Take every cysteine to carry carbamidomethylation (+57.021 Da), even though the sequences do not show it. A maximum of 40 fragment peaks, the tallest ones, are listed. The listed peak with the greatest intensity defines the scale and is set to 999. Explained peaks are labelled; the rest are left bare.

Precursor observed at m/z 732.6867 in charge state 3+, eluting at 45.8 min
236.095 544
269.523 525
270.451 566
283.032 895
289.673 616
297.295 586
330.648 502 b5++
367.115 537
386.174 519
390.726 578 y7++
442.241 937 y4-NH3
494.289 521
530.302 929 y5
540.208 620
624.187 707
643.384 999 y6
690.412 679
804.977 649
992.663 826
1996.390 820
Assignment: QMERDESVGESAPHIANIGR
Estimated probability: 60%
Precursor neutral mass: 2195.038 Da

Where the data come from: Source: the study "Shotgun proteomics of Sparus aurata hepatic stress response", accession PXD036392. Source species: Sparus aurata. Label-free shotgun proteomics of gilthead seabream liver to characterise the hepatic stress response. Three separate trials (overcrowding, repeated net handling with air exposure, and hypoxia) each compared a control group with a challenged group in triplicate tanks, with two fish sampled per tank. Digested with trypsin. Run on Q Exactive.